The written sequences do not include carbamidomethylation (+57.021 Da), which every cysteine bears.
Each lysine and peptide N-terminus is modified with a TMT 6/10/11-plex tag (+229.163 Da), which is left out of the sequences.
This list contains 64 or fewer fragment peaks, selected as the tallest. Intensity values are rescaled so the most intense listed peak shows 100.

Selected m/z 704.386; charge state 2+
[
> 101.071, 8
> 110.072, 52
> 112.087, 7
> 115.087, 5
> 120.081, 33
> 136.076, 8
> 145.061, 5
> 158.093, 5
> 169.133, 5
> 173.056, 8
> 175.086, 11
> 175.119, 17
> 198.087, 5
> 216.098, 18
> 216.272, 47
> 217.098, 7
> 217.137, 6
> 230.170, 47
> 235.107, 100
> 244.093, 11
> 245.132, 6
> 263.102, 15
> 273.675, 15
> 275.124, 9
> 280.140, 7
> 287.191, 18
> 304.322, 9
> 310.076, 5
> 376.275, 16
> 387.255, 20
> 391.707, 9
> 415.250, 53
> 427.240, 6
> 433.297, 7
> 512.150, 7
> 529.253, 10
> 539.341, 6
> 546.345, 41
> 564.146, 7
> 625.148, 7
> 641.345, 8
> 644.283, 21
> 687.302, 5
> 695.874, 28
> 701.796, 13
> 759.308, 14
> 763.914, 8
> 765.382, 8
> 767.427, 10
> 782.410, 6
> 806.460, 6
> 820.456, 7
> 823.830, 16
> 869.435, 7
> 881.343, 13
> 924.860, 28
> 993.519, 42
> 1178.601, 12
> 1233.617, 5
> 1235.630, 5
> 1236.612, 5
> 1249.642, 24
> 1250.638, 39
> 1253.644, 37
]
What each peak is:
  415.250 b2
  230.170 tag ion
  993.519 y6
  695.874 p-NH3(2+)
  387.255 a2
  287.191 b1
  376.275 y1
  767.427 y4
  136.076 Y immonium
  101.071 Q immonium
  641.345 b4
  869.435 b6
  539.341 y2
Plausible peptides:
1. GQPENNYK	fairly confident
Theoretical neutral mass: 1406.7560 Da
Share of listed intensity explained: 26%
Cleavages seen: 5 of 7
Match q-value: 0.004
Specificity: one end was not made by the enzyme

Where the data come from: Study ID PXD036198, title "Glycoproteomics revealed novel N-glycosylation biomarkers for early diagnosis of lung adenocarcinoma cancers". Taxonomy: Homo sapiens. The sample: material: blood plasma; extract: HILIC-enriched N-glycopeptides, deglycosylated with PNGase F; mixed groups: stage I lung adenocarcinoma and healthy controls. Proteins were digested with trypsin. Instrument: Q Exactive HF; fragmentation: HCD.